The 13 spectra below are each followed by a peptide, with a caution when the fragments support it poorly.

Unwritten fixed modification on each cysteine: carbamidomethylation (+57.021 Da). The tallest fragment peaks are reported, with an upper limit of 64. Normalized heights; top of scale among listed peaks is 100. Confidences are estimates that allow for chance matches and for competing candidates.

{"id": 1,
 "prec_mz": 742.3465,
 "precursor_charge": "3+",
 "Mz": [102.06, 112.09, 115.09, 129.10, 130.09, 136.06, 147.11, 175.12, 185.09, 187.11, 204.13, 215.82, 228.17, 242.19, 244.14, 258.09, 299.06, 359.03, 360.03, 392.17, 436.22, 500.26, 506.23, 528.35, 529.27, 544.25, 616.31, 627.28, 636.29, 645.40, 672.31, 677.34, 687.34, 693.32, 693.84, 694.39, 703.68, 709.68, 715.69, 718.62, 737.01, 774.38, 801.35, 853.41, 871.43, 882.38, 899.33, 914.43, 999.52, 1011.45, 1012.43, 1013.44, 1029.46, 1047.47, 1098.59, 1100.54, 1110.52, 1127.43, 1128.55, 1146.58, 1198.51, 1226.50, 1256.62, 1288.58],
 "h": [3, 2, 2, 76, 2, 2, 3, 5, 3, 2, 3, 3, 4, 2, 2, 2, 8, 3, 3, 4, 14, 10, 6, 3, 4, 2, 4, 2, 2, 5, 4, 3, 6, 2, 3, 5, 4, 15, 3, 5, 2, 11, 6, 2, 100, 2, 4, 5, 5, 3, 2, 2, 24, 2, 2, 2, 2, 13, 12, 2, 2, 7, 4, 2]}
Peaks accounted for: 102.06: imm(E) | 112.09: imm(R-NH3) | 175.12: y_1 | 185.09: internal-PS | 228.17: internal-VK | 244.14: b_2 | 436.22: y_8++ | 500.26: y_9++ | 529.27: y_4 | 544.25: b_6-H3PO4 | 616.31: y_5 | 672.31: b_7-H3PO4 | 677.34: b_13-H3PO4++ | 687.34: y_6 | 709.68: prec-H3PO4+++ | 774.38: y_7 | 801.35: b_8-H3PO4 | 853.41: y_8-H2O | 871.43: y_8 | 899.33: b_8 | 914.43: b_9-H3PO4 | 999.52: y_9 | 1029.46: b_10-H3PO4 | 1098.59: y_10 | 1127.43: b_10 | 1198.51: a_11 | 1226.50: b_11 | 1256.62: b_12-H3PO4
Proposed sequence: SRSGSS(+79.97)QELDVKPSASPQER
How sure: very low
Lower-ranked matches: SRSGS(+79.97)SQELDVKPSASPQER - very low; SRS(+79.97)GSSQELDVKPSASPQER - very low; S(+79.97)RSGSSQELDVKPSASPQER - very low
Localization is not certain.
Protein match: Serine/arginine repetitive matrix protein 2 (SRRM2, Q9UQ35)
Residues: 1537-1556

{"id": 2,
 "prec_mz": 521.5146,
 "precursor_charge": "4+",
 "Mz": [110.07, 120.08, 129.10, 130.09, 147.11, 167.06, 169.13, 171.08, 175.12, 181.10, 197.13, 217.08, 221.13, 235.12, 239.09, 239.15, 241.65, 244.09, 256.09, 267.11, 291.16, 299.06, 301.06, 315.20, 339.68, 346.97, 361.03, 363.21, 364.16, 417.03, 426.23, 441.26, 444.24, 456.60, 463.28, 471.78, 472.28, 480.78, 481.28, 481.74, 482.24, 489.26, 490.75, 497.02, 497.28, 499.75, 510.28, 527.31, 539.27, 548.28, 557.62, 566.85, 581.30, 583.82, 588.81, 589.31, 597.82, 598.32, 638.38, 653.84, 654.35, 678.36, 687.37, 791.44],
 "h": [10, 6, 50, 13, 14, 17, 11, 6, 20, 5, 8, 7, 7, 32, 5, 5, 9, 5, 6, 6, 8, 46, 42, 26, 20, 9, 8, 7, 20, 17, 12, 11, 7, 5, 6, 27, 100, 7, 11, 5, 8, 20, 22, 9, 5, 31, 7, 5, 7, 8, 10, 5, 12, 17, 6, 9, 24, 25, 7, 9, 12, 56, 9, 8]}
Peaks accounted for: 110.07: imm(H) | 120.08: b_2-NH3++ | 129.10: y_1-H2O | 130.09: y_1-NH3 | 147.11: y_1 | 221.13: b_4++ | 239.15: b_2-NH3 | 291.16: y_5++ | 315.20: y_3 | 339.68: y_6++ | 363.21: b_7-H3PO4++ | 364.16: internal-PHE | 426.23: y_4-H2O | 441.26: b_4 | 444.24: y_4 | 497.02: prec-H3PO4++++ | 497.28: prec-H3PO4++++ iso1 | 499.75: b_10-H3PO4++ | 510.28: b_5-H3PO4 | 581.30: y_5 | 597.82: b_12-H3PO4++ | 598.32: b_12-H3PO4++ iso1 | 638.38: b_6-H3PO4 | 654.35: b_13-H3PO4++ | 678.36: y_6 | 791.44: y_7
Proposed sequence: VRANS(+79.97)KSEGSPVLPHEPAK
How sure: low
Lower-ranked matches: VRANSKSEGS(+79.97)PVLPHEPAK - very low; VRANSKS(+79.97)EGSPVLPHEPAK - very low
Localization is not certain.
Protein match: TRAF2 and NCK-interacting protein kinase (TNIK, Q9UKE5)
Residues: 760-778

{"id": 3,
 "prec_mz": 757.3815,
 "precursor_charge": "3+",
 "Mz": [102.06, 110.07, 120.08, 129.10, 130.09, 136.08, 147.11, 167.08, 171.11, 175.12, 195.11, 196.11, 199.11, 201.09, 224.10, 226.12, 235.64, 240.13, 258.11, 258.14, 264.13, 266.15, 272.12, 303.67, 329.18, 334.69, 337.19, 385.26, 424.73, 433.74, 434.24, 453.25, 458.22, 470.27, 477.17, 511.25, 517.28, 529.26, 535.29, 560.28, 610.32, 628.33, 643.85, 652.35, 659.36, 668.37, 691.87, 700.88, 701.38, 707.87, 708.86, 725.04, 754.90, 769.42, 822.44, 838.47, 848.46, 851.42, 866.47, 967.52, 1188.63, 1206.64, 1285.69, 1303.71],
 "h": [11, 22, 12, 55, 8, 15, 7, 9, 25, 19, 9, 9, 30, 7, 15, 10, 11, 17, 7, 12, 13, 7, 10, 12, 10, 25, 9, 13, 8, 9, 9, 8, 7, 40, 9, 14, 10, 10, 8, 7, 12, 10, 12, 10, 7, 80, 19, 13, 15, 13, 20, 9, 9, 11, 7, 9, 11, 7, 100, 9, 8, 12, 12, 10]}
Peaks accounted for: none
Proposed sequence: unidentified

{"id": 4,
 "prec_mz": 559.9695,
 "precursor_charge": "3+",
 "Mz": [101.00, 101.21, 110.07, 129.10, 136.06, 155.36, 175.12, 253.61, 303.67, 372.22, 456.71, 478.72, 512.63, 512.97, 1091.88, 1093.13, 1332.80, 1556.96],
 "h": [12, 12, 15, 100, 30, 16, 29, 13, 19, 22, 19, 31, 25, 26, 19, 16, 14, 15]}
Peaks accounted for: none
Proposed sequence: not identified

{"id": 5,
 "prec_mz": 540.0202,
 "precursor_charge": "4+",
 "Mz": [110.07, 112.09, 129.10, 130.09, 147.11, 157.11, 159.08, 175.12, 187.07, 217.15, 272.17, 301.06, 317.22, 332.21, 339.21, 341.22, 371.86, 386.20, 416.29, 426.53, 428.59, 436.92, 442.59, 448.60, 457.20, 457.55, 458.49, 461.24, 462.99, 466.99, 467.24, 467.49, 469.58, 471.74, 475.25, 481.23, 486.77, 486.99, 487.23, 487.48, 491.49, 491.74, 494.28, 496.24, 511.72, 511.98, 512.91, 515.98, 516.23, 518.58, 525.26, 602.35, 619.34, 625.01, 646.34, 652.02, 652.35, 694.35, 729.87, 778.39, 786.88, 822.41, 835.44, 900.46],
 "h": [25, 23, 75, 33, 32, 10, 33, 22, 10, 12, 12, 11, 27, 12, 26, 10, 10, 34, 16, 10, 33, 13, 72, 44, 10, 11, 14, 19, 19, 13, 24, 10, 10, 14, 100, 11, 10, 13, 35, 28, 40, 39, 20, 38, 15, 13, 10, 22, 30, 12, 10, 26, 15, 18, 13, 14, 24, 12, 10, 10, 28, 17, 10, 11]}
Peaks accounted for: none
Proposed sequence: no confident match

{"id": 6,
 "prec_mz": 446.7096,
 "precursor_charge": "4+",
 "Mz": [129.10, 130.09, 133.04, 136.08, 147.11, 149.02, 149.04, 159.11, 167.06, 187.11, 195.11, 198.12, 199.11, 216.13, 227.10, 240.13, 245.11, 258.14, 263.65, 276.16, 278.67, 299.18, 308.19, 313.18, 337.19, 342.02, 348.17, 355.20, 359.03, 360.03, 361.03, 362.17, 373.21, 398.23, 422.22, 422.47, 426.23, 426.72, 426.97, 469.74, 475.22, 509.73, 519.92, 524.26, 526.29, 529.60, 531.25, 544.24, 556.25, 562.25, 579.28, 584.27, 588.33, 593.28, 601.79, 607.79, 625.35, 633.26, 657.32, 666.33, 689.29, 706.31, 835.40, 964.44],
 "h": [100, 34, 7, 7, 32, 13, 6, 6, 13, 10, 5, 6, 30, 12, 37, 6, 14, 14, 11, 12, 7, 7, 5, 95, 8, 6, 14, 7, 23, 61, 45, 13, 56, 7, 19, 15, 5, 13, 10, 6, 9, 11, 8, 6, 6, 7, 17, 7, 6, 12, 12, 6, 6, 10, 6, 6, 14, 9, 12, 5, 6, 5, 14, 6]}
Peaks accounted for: 129.10: y_1-H2O | 130.09: y_1-NH3 | 133.04: imm(C(cam)) | 147.11: y_1 | 159.11: a_2 | 187.11: b_2 | 199.11: internal-PE-CO | 216.13: a_3 | 227.10: internal-PE | 258.14: y_2-H2O | 276.16: y_2 | 278.67: b_5++ | 313.18: b_6-H3PO4++ | 355.20: y_3-H2O | 362.17: b_6++ | 373.21: y_3 | 422.22: prec-H3PO4++++ | 422.47: prec-H3PO4++++ iso1 | 426.23: b_8-H3PO4++ | 469.74: b_9-H3PO4++ | 475.22: b_8++ | 509.73: b_9-H2O++ | 531.25: y_9++ | 562.25: y_14+++ | 588.33: y_5 | 593.28: b_11-H3PO4++ | 625.35: b_6-H3PO4 | 633.26: b_11-H2O++ | 657.32: b_12-H3PO4++ | 689.29: internal-PESCSK | 706.31: b_12++ | 835.40: y_7 | 964.44: y_8
Proposed sequence: VSGRRS(+79.97)PESCSKPEK
How sure: fairly high
Lower-ranked matches: VS(+79.97)GRRSPESCSKPEK - very low
Localization is not certain.
PTMs: phosphorylation on S6
Calculated monoisotopic mass: 1782.8084 Da
Error: +0.5 ppm
Protein match: Protein ENL (MLLT1, Q03111)
Residues: 470-484
Stretches of unproven order: G3-R5, S9-C10, S11-K12

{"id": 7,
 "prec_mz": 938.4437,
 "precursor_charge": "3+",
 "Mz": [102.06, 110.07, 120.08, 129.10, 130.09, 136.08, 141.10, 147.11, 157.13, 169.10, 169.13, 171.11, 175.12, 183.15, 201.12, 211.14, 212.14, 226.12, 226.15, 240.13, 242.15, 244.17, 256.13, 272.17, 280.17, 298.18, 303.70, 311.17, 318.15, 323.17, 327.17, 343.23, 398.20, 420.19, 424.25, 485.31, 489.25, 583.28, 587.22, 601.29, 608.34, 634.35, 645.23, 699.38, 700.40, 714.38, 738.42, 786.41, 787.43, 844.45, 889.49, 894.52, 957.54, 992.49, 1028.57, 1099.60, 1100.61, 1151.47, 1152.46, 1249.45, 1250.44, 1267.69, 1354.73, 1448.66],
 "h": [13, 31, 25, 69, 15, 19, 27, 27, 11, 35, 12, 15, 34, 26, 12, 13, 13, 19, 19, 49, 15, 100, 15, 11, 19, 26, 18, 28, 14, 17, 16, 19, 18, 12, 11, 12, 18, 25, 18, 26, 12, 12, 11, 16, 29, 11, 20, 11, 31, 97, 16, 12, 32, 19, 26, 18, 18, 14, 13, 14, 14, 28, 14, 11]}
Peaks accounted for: 102.06: imm(E) | 129.10: y_1-H2O | 130.09: y_1-NH3 | 147.11: y_1 | 226.15: y_2-H2O | 240.13: internal-PAA | 242.15: internal-ALG | 244.17: y_2 | 256.13: internal-SPA | 280.17: internal-PLS-H2O | 298.18: internal-PLS | 311.17: internal-PAAA | 323.17: internal-PPQ | 327.17: internal-SPAA | 343.23: y_3 | 424.25: internal-PAAAL | 485.31: y_5 | 587.22: internal-PS(+79.97)PPQ | 634.35: y_15++ | 645.23: b_6-H2O | 700.40: y_8 | 787.43: y_9 | 844.45: y_10 | 957.54: y_11 | 1028.57: y_12 | 1099.60: y_13 | 1100.61: y_13 iso1 | 1151.47: b_11-H3PO4 | 1152.46: b_11-H3PO4 iso1 | 1249.45: b_11 | 1250.44: b_11 iso1 | 1267.69: y_15 | 1354.73: y_16 | 1448.66: b_14-H3PO4
Proposed sequence: TENGTCPS(+79.97)PPQPLSPAAALGSGSAAAVPK
How sure: low
Lower-ranked matches: T(+79.97)ENGTCPSPPQPLSPAAALGSGSAAAVPK - very low; TENGT(+79.97)CPSPPQPLSPAAALGSGSAAAVPK - very low
Localization is not certain.
Protein match: Forkhead box protein C1 (FOXC1, Q12948)
Residues: 228-256

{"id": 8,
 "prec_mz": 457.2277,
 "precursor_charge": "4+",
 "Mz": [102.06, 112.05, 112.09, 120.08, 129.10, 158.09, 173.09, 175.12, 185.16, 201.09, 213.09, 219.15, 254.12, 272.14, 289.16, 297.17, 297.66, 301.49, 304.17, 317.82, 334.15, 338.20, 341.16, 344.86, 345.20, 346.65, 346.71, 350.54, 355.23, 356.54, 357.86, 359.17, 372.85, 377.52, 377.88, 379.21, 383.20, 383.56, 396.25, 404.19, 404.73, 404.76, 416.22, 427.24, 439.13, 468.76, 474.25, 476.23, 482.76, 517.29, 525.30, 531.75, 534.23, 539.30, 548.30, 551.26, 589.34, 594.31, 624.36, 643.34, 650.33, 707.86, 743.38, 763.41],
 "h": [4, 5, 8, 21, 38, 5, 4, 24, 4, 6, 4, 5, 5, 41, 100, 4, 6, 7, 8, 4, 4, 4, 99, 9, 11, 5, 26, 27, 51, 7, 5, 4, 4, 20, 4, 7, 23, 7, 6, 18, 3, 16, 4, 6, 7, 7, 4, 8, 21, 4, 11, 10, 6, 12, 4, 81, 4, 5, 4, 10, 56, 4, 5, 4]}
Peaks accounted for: none
Proposed sequence: unidentified

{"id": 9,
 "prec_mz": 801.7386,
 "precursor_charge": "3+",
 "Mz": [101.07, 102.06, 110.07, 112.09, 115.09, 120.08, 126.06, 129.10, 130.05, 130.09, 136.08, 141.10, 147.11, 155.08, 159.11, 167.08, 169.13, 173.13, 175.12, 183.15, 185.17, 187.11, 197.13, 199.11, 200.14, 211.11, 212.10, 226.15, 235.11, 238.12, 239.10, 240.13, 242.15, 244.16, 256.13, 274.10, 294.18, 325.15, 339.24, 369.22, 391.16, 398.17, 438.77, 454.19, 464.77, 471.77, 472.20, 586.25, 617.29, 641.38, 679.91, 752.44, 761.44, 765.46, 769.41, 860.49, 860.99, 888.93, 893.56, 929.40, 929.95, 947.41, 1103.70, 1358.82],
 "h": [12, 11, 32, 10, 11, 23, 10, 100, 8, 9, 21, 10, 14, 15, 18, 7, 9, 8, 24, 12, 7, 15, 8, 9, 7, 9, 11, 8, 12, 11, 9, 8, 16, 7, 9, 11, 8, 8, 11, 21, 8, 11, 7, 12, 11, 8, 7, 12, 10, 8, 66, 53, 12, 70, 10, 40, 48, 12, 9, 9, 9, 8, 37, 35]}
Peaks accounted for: 102.06: imm(E) | 112.09: imm(R-NH3) | 136.08: imm(Y) | 159.11: a_2 | 169.13: internal-PV-CO | 175.12: y_1 | 187.11: b_2 | 197.13: internal-PV | 199.11: internal-PT | 212.10: internal-NP | 226.15: internal-KP | 256.13: b_3-H3PO4 | 294.18: internal-VPP | 339.24: internal-PLK | 369.22: y_3 | 438.77: y_8-NH3++ | 472.20: b_5-H3PO4 | 586.25: b_6-H3PO4 | 617.29: internal-PTYPSA | 679.91: y_13++ | 752.44: y_14-H2O++ | 761.44: y_14++ | 765.46: y_7 | 860.49: y_16++ | 860.99: y_16++ iso1 | 893.56: y_8 | 947.41: b_9-H3PO4 | 1103.70: y_10 | 1358.82: y_13
Proposed sequence: SVS(+79.97)SENPTYPSAPLKPVTVPPR
How sure: low
Lower-ranked matches: SVSS(+79.97)ENPTYPSAPLKPVTVPPR - low; S(+79.97)VSSENPTYPSAPLKPVTVPPR - very low
Localization is not certain.
Protein match: SH3 domain-containing protein 19 (SH3D19, Q5HYK7)
Residues: 148-169

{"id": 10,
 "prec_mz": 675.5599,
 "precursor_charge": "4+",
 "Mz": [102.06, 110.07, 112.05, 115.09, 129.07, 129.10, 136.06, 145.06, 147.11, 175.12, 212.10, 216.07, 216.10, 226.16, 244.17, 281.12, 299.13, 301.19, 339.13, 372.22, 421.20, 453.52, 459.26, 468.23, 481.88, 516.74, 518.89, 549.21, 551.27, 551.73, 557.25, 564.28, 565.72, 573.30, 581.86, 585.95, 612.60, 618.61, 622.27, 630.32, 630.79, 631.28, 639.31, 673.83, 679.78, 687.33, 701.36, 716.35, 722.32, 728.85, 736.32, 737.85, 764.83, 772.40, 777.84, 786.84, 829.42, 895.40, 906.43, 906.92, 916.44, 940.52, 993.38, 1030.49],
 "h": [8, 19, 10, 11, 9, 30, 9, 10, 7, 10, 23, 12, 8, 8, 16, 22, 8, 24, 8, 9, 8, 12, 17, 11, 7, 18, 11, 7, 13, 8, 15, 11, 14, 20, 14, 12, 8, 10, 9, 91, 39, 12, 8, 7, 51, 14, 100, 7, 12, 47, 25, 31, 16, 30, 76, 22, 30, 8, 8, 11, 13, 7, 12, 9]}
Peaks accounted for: 102.06: imm(E) | 110.07: imm(H) | 129.07: internal-GA | 129.10: y_1-H2O | 145.06: internal-SG | 147.11: y_1 | 212.10: internal-PN | 216.10: internal-SGA | 226.16: y_2-H2O | 244.17: y_2 | 281.12: internal-PNS-H2O | 299.13: internal-PNS | 301.19: y_3 | 372.22: y_4 | 453.52: b_12+++ | 459.26: y_5 | 468.23: b_4 | 516.74: b_10-H3PO4++ | 551.27: b_5-H3PO4 | 557.25: b_15+++ | 564.28: y_13++ | 565.72: b_10++ | 573.30: y_6 | 622.27: b_11++ | 630.32: y_7 | 630.79: b_12-H3PO4++ | 631.28: b_12-H3PO4++ iso1 | 679.78: b_12++ | 687.33: b_13-H3PO4++ | 701.36: y_8 | 728.85: y_16++ | 736.32: b_13++ | 737.85: b_14-H3PO4++ | 772.40: y_9 | 777.84: b_14-H2O++ | 786.84: b_14++ | 829.42: y_10 | 895.40: b_9-H3PO4 | 916.44: y_11 | 993.38: b_9 | 1030.49: y_12
Proposed sequence: SRSHT(+79.97)SEGAHLDITPNSGAAGNSAGPK
How sure: low
Lower-ranked matches: SRSHTS(+79.97)EGAHLDITPNSGAAGNSAGPK - low; SRS(+79.97)HTSEGAHLDITPNSGAAGNSAGPK - very low; S(+79.97)RSHTSEGAHLDITPNSGAAGNSAGPK - very low
Localization is not certain.
Protein match: Protein NDRG1 (NDRG1, Q92597)
Residues: 362-388

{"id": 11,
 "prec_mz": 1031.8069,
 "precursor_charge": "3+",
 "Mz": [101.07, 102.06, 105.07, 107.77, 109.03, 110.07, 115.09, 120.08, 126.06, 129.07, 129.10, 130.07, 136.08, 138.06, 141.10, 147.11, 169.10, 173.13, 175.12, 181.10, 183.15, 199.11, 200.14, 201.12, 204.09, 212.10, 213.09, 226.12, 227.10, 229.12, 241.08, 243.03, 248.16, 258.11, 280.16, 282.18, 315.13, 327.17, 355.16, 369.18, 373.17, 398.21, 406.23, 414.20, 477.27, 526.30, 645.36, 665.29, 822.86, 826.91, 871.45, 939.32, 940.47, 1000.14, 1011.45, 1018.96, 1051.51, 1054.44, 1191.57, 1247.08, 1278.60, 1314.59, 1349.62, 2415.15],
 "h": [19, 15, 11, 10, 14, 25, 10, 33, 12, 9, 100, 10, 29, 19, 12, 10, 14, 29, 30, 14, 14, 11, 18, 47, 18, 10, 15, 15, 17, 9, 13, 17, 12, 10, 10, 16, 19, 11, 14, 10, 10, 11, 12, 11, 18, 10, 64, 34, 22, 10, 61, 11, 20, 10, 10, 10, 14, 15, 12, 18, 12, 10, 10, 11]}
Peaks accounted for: none
Proposed sequence: no confident match

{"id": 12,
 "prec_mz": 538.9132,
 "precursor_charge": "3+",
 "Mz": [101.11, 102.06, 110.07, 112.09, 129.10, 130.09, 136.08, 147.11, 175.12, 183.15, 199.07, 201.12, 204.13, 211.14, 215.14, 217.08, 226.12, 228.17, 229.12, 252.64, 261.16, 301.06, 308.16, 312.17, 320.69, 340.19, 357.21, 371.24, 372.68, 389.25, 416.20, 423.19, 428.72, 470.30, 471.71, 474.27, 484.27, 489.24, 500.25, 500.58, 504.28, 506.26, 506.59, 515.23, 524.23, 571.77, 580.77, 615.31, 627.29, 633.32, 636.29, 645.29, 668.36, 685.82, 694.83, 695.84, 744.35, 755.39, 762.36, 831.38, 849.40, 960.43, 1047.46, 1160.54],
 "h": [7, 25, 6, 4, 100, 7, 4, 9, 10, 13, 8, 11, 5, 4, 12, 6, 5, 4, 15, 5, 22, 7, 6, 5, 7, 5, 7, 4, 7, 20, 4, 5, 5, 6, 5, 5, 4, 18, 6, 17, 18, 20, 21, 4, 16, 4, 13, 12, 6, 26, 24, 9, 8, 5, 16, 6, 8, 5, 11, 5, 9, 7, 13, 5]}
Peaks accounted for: 101.11: a_1 | 102.06: imm(E) | 129.10: y_1-H2O | 130.09: y_1-NH3 | 147.11: y_1 | 199.07: internal-SE-H2O | 201.12: internal-LS | 204.13: y_2 | 211.14: b_2-NH3 | 217.08: internal-SE | 228.17: b_2 | 229.12: internal-VE | 252.64: y_5++ | 261.16: y_3 | 308.16: y_6-H2O++ | 340.19: b_3-NH3 | 357.21: b_3 | 371.24: y_4-H2O | 372.68: y_7-H2O++ | 389.25: y_4 | 416.20: y_8-H3PO4++ | 470.30: b_4 | 504.28: y_5 | 506.26: prec-H3PO4+++ | 506.59: prec-H3PO4+++ iso1 | 524.23: y_10-H3PO4++ | 580.77: y_11-H3PO4++ | 615.31: y_6-H2O | 633.32: y_6 | 645.29: y_12-H3PO4++ | 668.36: b_6-H2O | 685.82: b_13-H3PO4++ | 694.83: y_13-H3PO4++ | 744.35: y_7-H2O | 755.39: b_7-H3PO4 | 762.36: y_7 | 831.38: y_8-H3PO4 | 960.43: y_9-H3PO4 | 1047.46: y_10-H3PO4 | 1160.54: y_11-H3PO4
Proposed sequence: KVELSES(+79.97)EEDKGGK
How sure: medium
Lower-ranked matches: KVELS(+79.97)ESEEDKGGK - very low
Localization is not certain.
Protein match: Serine/arginine repetitive matrix protein 1 (SRRM1, Q8IYB3)
Residues: 459-472

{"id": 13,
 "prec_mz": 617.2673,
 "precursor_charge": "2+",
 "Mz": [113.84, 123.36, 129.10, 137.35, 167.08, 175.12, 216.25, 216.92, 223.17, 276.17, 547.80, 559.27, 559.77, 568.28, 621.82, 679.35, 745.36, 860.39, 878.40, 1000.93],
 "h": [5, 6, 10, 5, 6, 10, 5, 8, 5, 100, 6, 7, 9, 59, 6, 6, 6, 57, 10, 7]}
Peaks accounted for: none
Proposed sequence: unknown

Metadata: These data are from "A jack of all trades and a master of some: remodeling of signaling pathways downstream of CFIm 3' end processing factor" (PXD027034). Sample: Homo sapiens. Instrument: Q Exactive HF.